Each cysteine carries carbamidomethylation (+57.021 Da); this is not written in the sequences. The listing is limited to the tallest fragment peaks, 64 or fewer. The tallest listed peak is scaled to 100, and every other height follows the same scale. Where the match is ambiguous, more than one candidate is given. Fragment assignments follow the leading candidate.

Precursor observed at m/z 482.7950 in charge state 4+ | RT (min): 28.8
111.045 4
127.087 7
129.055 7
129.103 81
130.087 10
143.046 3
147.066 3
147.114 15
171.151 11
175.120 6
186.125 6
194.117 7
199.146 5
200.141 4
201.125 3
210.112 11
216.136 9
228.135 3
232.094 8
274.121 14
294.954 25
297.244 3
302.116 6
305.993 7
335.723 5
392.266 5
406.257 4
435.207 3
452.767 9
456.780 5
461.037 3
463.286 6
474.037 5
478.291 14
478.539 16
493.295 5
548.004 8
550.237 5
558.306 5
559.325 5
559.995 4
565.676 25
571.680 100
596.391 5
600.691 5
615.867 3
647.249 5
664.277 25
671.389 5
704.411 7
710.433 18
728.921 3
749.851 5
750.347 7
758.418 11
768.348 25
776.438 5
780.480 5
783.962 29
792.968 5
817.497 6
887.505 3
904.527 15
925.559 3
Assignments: 129.103 -> y1-H2O; 130.087 -> y1-NH3; 147.114 -> y1; 216.136 -> b2; 452.767 -> y8²⁺; 461.037 -> y17⁴⁺; 463.286 -> b9²⁺; 478.291 -> parent-H2O⁴⁺; 478.539 -> parent-NH3⁴⁺; 493.295 -> y9-H2O²⁺; 548.004 -> y15³⁺; 559.325 -> y10²⁺; 571.680 -> y16³⁺; 615.867 -> y11²⁺; 704.411 -> y6; 817.497 -> y7; 887.505 -> y8-NH3; 904.527 -> y8; 925.559 -> b9
Ranked matches: {"SKAARALLNVSISREGKK": "near certain, 99%"}
Modifications: none; Precursor error: +9.4 ppm; Intensity explained: 47%; Bond coverage: 10 of 17; Observed mass: 1927.151 Da; Stretches of unproven order: A4-L7, S13-K17

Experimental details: Sample from Homo sapiens. The peptides come from proteins digested with trypsin. The data were collected using HCD fragmentation.